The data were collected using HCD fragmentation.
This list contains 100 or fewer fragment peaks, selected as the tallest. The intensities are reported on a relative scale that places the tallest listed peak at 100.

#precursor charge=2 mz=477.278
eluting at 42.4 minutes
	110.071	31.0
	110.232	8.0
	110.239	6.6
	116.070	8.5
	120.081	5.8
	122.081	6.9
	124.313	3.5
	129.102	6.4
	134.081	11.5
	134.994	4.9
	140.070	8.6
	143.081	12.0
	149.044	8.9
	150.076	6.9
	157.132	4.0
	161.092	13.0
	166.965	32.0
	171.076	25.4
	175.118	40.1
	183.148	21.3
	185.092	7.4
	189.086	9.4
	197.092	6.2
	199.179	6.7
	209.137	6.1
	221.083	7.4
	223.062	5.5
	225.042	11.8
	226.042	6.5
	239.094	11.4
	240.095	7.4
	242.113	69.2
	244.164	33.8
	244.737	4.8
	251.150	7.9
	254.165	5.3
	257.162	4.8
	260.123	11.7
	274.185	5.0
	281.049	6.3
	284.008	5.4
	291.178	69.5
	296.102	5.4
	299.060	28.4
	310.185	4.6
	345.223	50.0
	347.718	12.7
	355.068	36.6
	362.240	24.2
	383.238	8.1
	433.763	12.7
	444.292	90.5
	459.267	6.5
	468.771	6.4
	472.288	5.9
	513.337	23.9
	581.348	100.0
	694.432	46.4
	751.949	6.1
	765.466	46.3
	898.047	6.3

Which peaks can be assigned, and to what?
y1 175.118
y2 274.185
y3 345.223
y4 444.292
y5 581.348
y5(2+) 291.178
y6 694.432
y6(2+) 347.718
y7 765.466
y7(2+) 383.238
y8(2+) 433.763
b2 189.086
b3 260.123
y2-NH3 257.162
b2-H2O 171.076
b3-H2O 242.113
a2 161.092
int(LH) 251.150
imm. H 110.071

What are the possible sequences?
- STALHVAVR (0.99)

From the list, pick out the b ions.
b2 and b3.

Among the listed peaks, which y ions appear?
y1, y2, y3, y4, y5, y6, y7 and y8.